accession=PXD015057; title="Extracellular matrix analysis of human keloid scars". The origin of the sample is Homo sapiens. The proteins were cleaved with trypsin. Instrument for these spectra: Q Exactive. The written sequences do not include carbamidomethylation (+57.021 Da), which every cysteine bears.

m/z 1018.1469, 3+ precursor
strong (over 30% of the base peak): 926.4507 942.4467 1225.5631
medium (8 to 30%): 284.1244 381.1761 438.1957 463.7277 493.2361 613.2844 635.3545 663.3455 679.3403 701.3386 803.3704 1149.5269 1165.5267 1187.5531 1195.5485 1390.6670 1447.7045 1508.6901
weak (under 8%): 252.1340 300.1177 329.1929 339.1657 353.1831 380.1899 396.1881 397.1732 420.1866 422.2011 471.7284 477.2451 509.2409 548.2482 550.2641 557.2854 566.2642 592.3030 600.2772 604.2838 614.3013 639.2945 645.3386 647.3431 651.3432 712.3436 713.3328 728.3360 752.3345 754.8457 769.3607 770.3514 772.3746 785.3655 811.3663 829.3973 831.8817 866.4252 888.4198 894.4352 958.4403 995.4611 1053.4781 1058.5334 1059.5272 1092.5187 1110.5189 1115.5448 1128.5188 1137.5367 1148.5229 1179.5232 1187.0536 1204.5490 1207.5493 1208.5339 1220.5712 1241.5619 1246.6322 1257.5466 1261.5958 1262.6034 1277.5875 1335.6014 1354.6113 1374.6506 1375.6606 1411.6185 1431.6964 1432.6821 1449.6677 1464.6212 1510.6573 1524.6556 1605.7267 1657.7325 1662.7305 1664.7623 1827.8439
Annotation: 329.1929 (y3), 557.2854 (y5), 614.3013 (y6), 701.3386 (y7), 772.3746 (y8), 829.3973 (y9), 942.4467 (y10), 471.7284 (y10^2+), 1128.5188 (y12), 1225.5631 (y13), 613.2844 (y13^2+), 1354.6113 (y14), 1411.6185 (y15), 1508.6901 (y16), 754.8457 (y16^2+), 1605.7267 (y17), 803.3704 (y17^2+), 1662.7305 (y18), 831.8817 (y18^2+), 1110.5189 (y23^2+), 1195.5485 (y25^2+), 592.3030 (b7), 663.3455 (b8), 1058.5334 (b12), 1115.5448 (b13), 1262.6034 (b14), 1390.6670 (b15), 1447.7045 (b16), 1827.8439 (b20), 1053.4781 (y11-H2O), 1207.5493 (y13-H2O), 1208.5339 (y13-NH3), 604.2838 (y13-H2O^2+), 1187.0536 (y25-NH3^2+), 1432.6821 (y31-H2O^2+), 645.3386 (b8-H2O), 635.3545 (a8), 252.1340 (GPP internal), 284.1244 (PGE internal), 300.1177 (GEP(+15.99) internal), 339.1657 (PGAP(+15.99) internal), 380.1899 (QGPP internal), 381.1761 (PPGE internal), 396.1881 (P(+15.99)GPQ internal), 397.1732 (PGEP(+15.99) internal), 422.2011 (P(+15.99)GPPG internal), 438.1957 (PGEPG internal), 600.2772 (P(+15.99)GPQGF internal)
Candidate: GLP(+15.99)GPPGAP(+15.99)GPQGFQGPPGEPGEP(+15.99)GASGPMGPR (speculative); or GLPGPP(+15.99)GAP(+15.99)GPQGFQGPPGEPGEP(+15.99)GASGPMGPR (speculative)